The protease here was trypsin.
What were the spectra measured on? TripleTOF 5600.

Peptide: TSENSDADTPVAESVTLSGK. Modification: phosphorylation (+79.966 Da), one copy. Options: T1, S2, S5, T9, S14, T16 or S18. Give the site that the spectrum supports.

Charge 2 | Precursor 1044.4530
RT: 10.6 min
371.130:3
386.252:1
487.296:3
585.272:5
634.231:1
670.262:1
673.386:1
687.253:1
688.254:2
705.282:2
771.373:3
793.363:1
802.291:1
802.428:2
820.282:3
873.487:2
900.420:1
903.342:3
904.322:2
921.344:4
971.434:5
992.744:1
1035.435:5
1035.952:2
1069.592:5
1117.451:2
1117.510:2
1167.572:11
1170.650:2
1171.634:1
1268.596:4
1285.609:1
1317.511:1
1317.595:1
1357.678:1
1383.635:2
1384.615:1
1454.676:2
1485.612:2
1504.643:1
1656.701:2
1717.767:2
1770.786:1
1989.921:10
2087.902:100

It is on S18, making the peptide TSENSDADTPVAESVTLS[+79.9663]GK. Agreement with y(3) at 371.130 and b(17) at 1717.767 is found for S18 but not for T16. S18, not S14, is consistent with y(3) at 371.130, y(5) at 585.272 and b(17) at 1717.767. A fit to y(5) at 585.272, y(9) at 971.434 and y(11) at 1167.572 is obtained with S18 and not with T9.

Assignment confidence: 95%
Matched peaks: 371.130 -> y(3) | 487.296 -> y(5)-H3PO4 | 585.272 -> y(5) | 634.231 -> b(6) | 673.386 -> y(7)-H3PO4 | 687.253 -> b(7)-H2O | 688.254 -> b(7)-NH3 | 705.282 -> b(7) | 771.373 -> y(7) | 802.291 -> b(8)-H2O | 802.428 -> y(8)-H3PO4 | 820.282 -> b(8) | 900.420 -> y(8) | 903.342 -> b(9)-H2O | 904.322 -> b(9)-NH3 | 921.344 -> b(9) | 971.434 -> y(9) | 1035.435 -> prec-H2O^2 | 1035.952 -> prec-NH3^2 | 1069.592 -> y(11)-H3PO4 | 1117.451 -> b(11) | 1167.572 -> y(11) | 1170.650 -> y(12)-H3PO4 | 1268.596 -> y(12) | 1383.635 -> y(13) | 1454.676 -> y(14) | 1485.612 -> b(15)-H2O | 1717.767 -> b(17) | 1770.786 -> y(17) | 2087.902 -> prec